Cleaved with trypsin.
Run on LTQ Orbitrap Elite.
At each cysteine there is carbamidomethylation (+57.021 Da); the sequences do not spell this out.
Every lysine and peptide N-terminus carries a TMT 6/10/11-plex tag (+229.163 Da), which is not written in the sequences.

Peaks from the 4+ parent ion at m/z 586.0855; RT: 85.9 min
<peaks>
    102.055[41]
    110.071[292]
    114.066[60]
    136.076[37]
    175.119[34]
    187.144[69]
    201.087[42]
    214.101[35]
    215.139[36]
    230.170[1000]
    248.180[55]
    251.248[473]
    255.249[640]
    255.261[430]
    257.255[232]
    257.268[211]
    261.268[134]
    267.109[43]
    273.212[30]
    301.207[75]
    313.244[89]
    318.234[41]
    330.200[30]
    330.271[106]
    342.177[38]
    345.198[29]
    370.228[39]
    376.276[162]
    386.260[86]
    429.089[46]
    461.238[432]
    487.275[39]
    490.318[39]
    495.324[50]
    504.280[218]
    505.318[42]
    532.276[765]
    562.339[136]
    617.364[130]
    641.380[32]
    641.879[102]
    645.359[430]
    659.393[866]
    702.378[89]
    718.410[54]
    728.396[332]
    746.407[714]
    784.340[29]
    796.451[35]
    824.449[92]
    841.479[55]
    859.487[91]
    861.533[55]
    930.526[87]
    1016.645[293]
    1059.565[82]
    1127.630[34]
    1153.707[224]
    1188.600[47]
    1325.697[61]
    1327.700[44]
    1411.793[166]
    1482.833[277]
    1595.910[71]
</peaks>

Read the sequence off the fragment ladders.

Charge 4+ and m/z 586.0855 put the neutral mass of the precursor at 2340.313 Da.

Beginning at water plus a proton (19.018), read the y ions from the C-terminus:
y1 376.276: +357.258 = K(+229.16)
y2 505.318: +129.042 = E
y3 562.339: +57.021 = G
y4 659.393: +97.054 = P
y5 1016.645: +357.252 = K(+229.16)
y6 1153.707: +137.062 = H
y8 1411.793: +258.086 = a gap consistent with E + E
y9 1482.833: +71.040 = A
y10 1595.910: +113.077 = L/I
From the last y ion up to MH+: 745.41 = a gap that this step does not resolve

The b series goes from the N-terminus, and its starting value is a proton (1.007):
b1 301.207: +300.200 = A with the terminal +229.16
b2 461.238: +160.031 = C(+57.02)
b3 532.276: +71.038 = A
b4 645.359: +113.083 = L/I
b5 746.407: +101.048 = T
b6 859.487: +113.080 = L/I
b7 930.526: +71.039 = A
b8 1059.565: +129.039 = E

From b 1059.565, y 1153.707 and the neutral mass: 129.06 = E

Record: peptide ACALTIAEEHKPGEK, matched; mass 2340.308 Da, calculated. The steps do not tell L from I, so the letters chosen there are not shown by the ladders.

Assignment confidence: very strong
Ions assigned:
| m/z | ion |
|---|---|
| 376.276 | y1 |
| 505.318 | y2 |
| 562.339 | y3 |
| 659.393 | y4 |
| 330.200 | y4^2 |
| 1016.645 | y5 |
| 1153.707 | y6 |
| 641.879 | y7^2 |
| 1411.793 | y8 |
| 1482.833 | y9 |
| 1595.910 | y10 |
| 301.207 | b1 |
| 461.238 | b2 |
| 532.276 | b3 |
| 645.359 | b4 |
| 746.407 | b5 |
| 859.487 | b6 |
| 930.526 | b7 |
| 1059.565 | b8 |
| 641.380 | y4-H2O |
| 728.396 | b5-H2O |
| 841.479 | b6-H2O |
| 273.212 | a1 |
| 504.280 | a3 |
| 617.364 | a4 |
| 718.410 | a5 |
| 187.144 | int. LT-CO |
| 201.087 | int. AE |
| 215.139 | int. LT |
| 267.109 | int. EH |
| 495.324 | int. HK |
| 102.055 | immonium E |
| 110.071 | immonium H |
| 230.170 | intact tag |